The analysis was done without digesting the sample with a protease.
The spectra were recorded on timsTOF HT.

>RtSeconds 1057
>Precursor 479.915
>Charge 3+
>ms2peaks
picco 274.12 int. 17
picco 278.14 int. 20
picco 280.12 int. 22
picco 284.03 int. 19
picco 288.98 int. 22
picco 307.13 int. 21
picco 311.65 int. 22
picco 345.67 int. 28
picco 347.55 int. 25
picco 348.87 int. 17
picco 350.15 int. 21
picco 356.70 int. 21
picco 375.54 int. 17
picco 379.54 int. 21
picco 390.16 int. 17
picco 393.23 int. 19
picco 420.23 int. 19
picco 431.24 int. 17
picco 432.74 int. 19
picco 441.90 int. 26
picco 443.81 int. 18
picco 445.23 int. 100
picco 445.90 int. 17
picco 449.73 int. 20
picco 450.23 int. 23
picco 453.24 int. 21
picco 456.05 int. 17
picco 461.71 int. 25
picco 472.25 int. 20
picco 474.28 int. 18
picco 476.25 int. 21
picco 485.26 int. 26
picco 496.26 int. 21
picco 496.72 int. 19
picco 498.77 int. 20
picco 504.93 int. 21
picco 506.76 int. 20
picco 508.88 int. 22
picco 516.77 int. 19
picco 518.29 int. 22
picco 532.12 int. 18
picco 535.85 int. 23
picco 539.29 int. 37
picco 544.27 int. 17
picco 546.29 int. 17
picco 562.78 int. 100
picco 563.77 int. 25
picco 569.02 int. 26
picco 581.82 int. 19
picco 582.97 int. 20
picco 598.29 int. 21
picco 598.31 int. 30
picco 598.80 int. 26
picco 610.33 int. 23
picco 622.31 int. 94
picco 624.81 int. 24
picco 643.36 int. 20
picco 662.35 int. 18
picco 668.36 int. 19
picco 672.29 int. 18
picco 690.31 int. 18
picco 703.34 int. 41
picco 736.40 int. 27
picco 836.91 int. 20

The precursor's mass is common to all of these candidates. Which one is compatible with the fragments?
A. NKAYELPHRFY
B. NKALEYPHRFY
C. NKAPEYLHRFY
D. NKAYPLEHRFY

Option C.

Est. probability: 99%
Marked peaks: 485.26 = y3, 622.31 = y4, 311.65 = y4²⁺, 449.73 = y6²⁺, 562.78 = y8²⁺, 598.29 = y9²⁺, 662.35 = y10²⁺, 703.34 = b6, 393.23 = b4-H2O, 546.29 = b9-H2O²⁺, 450.23 = y6²⁺ M+1